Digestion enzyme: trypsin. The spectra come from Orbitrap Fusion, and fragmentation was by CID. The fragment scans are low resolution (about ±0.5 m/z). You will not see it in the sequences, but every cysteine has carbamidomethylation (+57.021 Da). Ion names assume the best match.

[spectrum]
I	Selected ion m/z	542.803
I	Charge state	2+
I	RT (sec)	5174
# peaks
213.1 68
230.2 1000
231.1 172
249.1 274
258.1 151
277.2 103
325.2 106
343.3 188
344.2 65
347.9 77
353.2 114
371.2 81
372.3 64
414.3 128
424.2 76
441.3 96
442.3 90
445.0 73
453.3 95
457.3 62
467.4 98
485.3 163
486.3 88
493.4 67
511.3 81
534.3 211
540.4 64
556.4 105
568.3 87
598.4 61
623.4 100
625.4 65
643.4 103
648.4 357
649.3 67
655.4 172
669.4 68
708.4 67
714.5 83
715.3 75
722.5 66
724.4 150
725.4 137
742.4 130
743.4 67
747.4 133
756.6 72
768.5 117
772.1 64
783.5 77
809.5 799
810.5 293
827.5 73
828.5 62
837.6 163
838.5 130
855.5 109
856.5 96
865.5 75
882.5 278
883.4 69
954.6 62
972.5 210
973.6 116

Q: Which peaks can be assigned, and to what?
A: y2-NH3 = 213.1, y2 or a3 = 230.2, b3 = 258.1, y3-H2O = 325.2, y3 or a4 = 343.3, b4-H2O = 353.2, b4 = 371.2, a5 = 414.3, y4 or b5 = 442.3, b6-H2O = 511.3, y6 = 556.4, b7-H2O = 568.3, y7 or b8 = 643.4, y8 = 714.5, b9-H2O = 724.4, b9 = 742.4, b9+i = 743.4, b10-H2O = 837.6, b10 = 855.5

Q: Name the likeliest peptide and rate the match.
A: GVTIASGGVLPN
Confidence: confident, 99%

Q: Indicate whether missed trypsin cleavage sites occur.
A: No missed sites.

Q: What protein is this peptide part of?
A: Core histone macro-H2A.1 (MACROH2A1, O75367), residues 97 to 108.

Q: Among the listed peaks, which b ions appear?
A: b3, b4, b9 and b10.

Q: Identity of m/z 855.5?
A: m/z 855.5 corresponds to b10, i.e. the first 10 residues (GVTIASGGVL), charge 1+.